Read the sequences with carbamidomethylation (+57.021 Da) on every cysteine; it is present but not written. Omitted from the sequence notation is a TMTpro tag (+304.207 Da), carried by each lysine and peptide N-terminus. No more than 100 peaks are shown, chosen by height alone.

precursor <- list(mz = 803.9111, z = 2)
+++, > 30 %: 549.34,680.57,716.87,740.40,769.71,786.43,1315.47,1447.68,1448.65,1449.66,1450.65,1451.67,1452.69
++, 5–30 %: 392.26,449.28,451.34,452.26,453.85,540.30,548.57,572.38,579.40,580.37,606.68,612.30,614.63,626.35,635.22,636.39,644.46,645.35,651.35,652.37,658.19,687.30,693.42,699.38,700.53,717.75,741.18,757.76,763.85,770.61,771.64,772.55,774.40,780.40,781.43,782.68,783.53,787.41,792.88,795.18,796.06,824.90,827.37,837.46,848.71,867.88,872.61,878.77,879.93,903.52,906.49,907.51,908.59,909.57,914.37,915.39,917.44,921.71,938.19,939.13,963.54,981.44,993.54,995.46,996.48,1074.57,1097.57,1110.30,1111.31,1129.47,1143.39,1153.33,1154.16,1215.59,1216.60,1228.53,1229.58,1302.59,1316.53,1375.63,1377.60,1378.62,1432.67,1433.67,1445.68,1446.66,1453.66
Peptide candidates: {"SGYSQSSQVFGR": "90%"}
PTMs: only the fixed ones
Elemental formula: C63[13C]7H108N18[15N]2O23
Monoisotopic mass: 1605.8072 Da
Mass error: +0.3 ppm
Cleavages seen: 10 of 11
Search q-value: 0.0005
Source protein: Neurofilament light polypeptide (NEFL, P07196)
Location: 410-421
Measured neutral mass: 1605.808 Da
Termini: one end was not made by the enzyme
Order taken from the database: S7-Q8
What each peak is: y6 at 693.42, y7 at 780.40, y9 at 995.46, y11 at 1215.59, b1 at 392.26, b2 at 449.28, b3 at 612.30, b4 at 699.38, b5 at 827.37, b6 at 914.37, b8 at 1129.47, b9 at 1228.53, b10 at 1375.63, b11 at 1432.67, p-H2O^2 at 795.18, y7+i at 781.43, b11+i at 1433.67

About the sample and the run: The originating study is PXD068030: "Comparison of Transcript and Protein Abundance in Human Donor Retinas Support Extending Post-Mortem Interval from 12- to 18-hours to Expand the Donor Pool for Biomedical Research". The specimen is from Homo sapiens. The sample: material: retina (macular punch inferior to fovea); mixed in multiplex: post-mortem interval 12 h and 18 h, 7 donors; fraction: high pH fraction 22% acetonitrile. The digest was prepared with trypsin. Acquisition: CID on Orbitrap Eclipse. Fragments were measured at unit resolution, so match them within 0.5 m/z.